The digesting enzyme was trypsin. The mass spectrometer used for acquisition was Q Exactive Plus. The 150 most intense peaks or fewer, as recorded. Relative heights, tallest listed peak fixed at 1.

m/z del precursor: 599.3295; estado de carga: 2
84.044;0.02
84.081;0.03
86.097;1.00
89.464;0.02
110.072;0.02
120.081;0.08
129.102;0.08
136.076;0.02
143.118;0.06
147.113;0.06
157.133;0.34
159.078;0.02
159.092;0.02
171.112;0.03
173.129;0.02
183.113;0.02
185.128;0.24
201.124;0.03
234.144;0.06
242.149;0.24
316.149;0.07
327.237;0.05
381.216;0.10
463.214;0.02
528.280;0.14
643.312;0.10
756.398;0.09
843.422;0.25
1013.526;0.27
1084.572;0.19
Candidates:
#1 IAGLSLDFFSK, 0.99
PTMs: none
Elemental formula: C57H88N12O16
Monoisotopic mass: 1196.6441 Da
Precursor mass error: +0.3 ppm
Explained intensity: 95%
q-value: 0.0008
Neutral mass: 1196.644 Da
Cleavage: one end was not made by the enzyme
Marked peaks: 84.081 [immonium K-NH3]; 86.097 [immonium L/I]; 120.081 [immonium F]; 129.102 [y1-H2O+]; 143.118 [int GL-CO]; 147.113 [y1+]; 157.133 [a2+]; 171.112 [int GL]; 173.129 [int LS-CO]; 183.113 [int LS-H2O]; 185.128 [b2+]; 201.124 [int LS]; 234.144 [y2+]; 242.149 [b3+]; 316.149 [int SLD]; 381.216 [y3+]; 528.280 [y4+]; 643.312 [y5+]; 756.398 [y6+]; 843.422 [y7+]; 1013.526 [y9+]; 1084.572 [y10+]